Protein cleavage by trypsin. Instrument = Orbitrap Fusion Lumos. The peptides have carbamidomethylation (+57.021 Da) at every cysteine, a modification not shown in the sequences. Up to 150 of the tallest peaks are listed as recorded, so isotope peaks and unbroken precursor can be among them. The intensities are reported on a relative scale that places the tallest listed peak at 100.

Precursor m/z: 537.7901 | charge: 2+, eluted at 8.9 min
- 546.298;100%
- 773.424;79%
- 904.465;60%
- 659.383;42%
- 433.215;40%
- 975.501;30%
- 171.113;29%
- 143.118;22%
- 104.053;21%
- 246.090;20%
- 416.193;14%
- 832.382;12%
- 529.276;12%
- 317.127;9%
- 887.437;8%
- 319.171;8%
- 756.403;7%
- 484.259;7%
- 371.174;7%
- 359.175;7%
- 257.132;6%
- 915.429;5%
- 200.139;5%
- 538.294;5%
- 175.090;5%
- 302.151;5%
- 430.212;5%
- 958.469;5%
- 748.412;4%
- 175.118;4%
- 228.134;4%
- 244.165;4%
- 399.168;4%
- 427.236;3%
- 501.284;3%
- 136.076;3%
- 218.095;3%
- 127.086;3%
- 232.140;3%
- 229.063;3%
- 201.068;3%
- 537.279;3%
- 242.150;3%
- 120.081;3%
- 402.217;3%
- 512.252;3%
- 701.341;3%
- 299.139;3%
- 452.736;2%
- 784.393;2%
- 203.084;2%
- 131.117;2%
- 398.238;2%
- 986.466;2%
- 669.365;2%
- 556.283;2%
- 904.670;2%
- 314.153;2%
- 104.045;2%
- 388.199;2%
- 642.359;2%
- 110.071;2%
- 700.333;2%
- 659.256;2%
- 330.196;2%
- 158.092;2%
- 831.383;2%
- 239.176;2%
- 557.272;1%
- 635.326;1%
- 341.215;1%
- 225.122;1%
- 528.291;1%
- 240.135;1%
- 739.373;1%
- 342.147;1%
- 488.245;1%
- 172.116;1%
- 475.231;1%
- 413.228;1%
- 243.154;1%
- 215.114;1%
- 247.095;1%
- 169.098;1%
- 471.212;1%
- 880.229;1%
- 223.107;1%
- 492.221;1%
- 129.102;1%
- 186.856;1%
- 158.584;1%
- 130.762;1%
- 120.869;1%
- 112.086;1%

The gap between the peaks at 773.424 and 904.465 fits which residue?
Gap of 131.041 observed, consistent with residue mass 131.040 for methionine (M).

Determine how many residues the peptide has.
Peptide length = 10 residues.

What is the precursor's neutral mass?
It is 1073.566 Da, since (m/z − 1.00728) × 2 gives that value.

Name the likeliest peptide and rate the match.
VAMNILNSGR
Estimated confidence: very strong

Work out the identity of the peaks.
| m/z | ion |
|---|---|
| 104.053 | immonium M |
| 112.086 | immonium R-NH3 |
| 143.118 | a2 |
| 158.092 | y1-NH3 |
| 171.113 | b2 |
| 172.116 | b2 isotope |
| 175.090 | internal AM-CO |
| 175.118 | y1 |
| 200.139 | internal NI-CO |
| 203.084 | internal AM |
| 215.114 | y2-NH3 |
| 218.095 | internal MN-CO |
| 228.134 | internal NI |
| 232.140 | y2 |
| 246.090 | internal MN |
| 247.095 | internal MN isotope |
| 302.151 | b3 |
| 317.127 | internal AMN |
| 319.171 | y3 |
| 330.196 | y6 2+ |
| 341.215 | internal NIL |
| 359.175 | internal MNI |
| 388.199 | a4 |
| 399.168 | b4-NH3 |
| 416.193 | b4 |
| 430.212 | internal AMNI |
| 433.215 | y4 |
| 452.736 | y8 2+ |
| 501.284 | a5 |
| 512.252 | b5-NH3 |
| 528.291 | y5-H2O |
| 529.276 | b5 |
| 546.298 | y5 |
| 642.359 | b6 |
| 659.383 | y6 |
| 739.373 | b7-NH3 |
| 756.403 | b7 |
| 773.424 | y7 |
| 887.437 | y8-NH3 |
| 904.465 | y8 |
| 958.469 | y9-NH3 |
| 975.501 | y9 |

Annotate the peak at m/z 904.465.
Ion y8 is the peak at m/z 904.465: the last 8 residues (MNILNSGR), charge 1+.

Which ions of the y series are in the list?
y1, y2, y3, y4, y5, y6, y7, y8 and y9.

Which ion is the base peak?
mz=546.298; ion=y5; description=the last 5 residues (LNSGR), charge 1+

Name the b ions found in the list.
b2, b3, b4, b5, b6 and b7.